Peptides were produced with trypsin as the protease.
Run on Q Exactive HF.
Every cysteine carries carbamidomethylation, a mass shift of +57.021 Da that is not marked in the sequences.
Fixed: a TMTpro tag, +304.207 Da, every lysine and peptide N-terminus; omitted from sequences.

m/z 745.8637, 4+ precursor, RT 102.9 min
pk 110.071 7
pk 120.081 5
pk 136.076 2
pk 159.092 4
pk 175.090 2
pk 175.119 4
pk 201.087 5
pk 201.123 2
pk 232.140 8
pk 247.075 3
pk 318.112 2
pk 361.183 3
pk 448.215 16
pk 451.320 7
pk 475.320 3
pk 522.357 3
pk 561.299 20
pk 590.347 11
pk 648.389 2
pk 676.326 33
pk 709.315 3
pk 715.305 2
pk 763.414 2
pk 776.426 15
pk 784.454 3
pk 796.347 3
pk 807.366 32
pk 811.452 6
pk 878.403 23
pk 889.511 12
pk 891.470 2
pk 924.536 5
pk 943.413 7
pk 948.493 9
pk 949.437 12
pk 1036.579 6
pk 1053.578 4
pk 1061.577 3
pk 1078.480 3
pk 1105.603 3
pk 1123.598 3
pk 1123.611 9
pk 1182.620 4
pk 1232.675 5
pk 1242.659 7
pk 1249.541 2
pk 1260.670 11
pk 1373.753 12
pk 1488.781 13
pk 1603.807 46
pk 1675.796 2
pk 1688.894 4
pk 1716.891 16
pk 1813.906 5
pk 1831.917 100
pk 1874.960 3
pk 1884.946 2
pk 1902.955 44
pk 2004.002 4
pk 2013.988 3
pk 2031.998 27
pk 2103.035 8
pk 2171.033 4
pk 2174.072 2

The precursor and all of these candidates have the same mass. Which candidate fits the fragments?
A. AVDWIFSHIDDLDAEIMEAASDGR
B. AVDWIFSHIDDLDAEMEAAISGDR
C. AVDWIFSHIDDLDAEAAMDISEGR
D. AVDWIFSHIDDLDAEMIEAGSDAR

The answer is C. b and y ions matched in the spectrum: 18 for A, 17 for B, 26 for C and 19 for D.

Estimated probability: 0.99
Fragment matches: 110.071 [immonium H] | 120.081 [immonium F] | 159.092 [immonium W] | 175.119 [y1] | 201.087 [internal-AE] | 201.123 [internal-IS] | 232.140 [y2] | 247.075 [internal-MD] | 318.112 [internal-AMD] | 361.183 [y3] | 448.215 [y4] | 475.320 [b2] | 561.299 [y5] | 590.347 [b3] | 676.326 [y6] | 776.426 [b4] | 807.366 [y7] | 878.403 [y8] | 889.511 [b5] | 949.437 [y9] | 1036.579 [b6] | 1078.480 [y10] | 1105.603 [b7-H2O] | 1123.611 [b7] | 1232.675 [a8] | 1242.659 [b8-H2O] | 1260.670 [b8] | 1373.753 [b9] | 1488.781 [b10] | 1603.807 [b11] | 1688.894 [a12] | 1716.891 [b12] | 1813.906 [b13-H2O] | 1831.917 [b13] | 1874.960 [a14] | 1884.946 [b14-H2O] | 1902.955 [b14] | 2004.002 [a15] | 2013.988 [b15-H2O] | 2031.998 [b15] | 2103.035 [b16] | 2174.072 [b17]